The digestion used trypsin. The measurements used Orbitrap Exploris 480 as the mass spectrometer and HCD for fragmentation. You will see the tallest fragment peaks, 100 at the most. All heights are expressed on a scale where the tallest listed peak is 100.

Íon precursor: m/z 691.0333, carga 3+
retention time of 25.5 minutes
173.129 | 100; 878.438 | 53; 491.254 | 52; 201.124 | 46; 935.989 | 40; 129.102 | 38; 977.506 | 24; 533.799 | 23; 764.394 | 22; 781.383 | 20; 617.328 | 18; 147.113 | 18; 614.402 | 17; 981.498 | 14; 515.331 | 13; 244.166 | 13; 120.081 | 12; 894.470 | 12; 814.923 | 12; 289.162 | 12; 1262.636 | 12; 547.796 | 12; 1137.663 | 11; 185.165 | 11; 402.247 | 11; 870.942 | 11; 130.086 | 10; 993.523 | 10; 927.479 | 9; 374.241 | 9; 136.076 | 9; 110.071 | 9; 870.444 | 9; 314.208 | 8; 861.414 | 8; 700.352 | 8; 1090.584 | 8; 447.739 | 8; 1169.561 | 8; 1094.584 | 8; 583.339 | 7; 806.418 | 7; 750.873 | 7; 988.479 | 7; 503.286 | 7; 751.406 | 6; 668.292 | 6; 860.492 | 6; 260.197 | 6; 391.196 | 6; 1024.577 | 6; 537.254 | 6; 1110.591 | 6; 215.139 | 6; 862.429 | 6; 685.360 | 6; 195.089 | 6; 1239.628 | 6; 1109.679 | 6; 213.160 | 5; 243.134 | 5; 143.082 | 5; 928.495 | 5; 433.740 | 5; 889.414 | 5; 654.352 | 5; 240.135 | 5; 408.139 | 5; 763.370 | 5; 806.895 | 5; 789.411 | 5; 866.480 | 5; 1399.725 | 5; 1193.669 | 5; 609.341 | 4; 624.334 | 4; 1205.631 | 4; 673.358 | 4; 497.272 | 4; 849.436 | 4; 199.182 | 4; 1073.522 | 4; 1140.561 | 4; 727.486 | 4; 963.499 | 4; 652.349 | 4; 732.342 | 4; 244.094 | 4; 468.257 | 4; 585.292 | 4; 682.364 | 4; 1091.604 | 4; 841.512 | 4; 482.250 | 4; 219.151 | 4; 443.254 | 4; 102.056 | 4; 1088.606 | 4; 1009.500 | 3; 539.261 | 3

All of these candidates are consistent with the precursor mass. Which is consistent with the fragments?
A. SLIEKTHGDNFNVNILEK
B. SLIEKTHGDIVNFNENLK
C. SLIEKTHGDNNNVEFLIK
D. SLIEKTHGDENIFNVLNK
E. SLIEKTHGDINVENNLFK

Which one? B, SLIEKTHGDIVNFNENLK. Number of matched b and y ions: 15 for A, 25 for B, 16 for C, 17 for D and 20 for E.

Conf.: 99%
Peak labels: E immonium at 102.056; H immonium at 110.071; F immonium at 120.081; y1-H2O at 129.102; y1-NH3 at 130.086; y1 at 147.113; a2 at 173.129; internal IV-CO at 185.165; internal HG at 195.089; b2 at 201.124; internal IV at 213.160; internal IE-CO at 215.139; internal IE at 243.134; internal NE at 244.094; y2 at 260.197; b3 at 314.208; y3 at 374.241; b8^2 at 433.740; b4 at 443.254; b9-H2O^2 at 482.250; b9^2 at 491.254; y4 at 503.286; b10^2 at 547.796; y5 at 617.328; b12^2 at 654.352; p-NH3^3 at 685.360; y12^2 at 700.352; y13^2 at 750.873; y6 at 764.394; y14-NH3^2 at 806.418; y14^2 at 814.923; b15^2 at 849.436; y7-NH3 at 861.414; b8 at 866.480; y15-H2O^2 at 870.444; y15-H2O^2+i at 870.942; y7 at 878.438; y16-NH3^2 at 927.479; y16^2 at 935.989; b9-H2O at 963.499; y8 at 977.506; b9 at 981.498; y9 at 1090.584; b10 at 1094.584; y11 at 1262.636